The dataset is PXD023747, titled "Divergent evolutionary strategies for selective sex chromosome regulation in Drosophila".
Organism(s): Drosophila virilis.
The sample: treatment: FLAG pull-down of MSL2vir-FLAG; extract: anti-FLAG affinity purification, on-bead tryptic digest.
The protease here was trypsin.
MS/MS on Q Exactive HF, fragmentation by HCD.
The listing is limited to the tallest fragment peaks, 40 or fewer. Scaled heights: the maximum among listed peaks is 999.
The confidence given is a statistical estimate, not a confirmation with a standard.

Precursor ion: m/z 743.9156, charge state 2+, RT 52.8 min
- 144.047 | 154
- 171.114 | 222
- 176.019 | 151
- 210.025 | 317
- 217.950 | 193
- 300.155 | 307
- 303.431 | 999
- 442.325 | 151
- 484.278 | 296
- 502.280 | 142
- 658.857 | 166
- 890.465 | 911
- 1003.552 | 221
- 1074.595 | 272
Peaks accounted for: 890.465 [y8]; 1003.552 [y9 +I]; 502.280 [y9^2]; 1074.595 [y10 +A]; 658.857 [y12^2 +EL]; 171.114 [b2 +AV]; 300.155 [b3 +E]; 484.278 [b5 +LA]
Match: AVELAIGIKQDSSR, probability 90%
PTMs: none
Precursor mass error: +1.0 ppm
Share of listed intensity explained: 56%
Backbone bonds with an ion: 5 of 13
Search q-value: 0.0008
Measured neutral mass: 1485.817 Da
Stretches of unproven order: A1-V2, G7-R14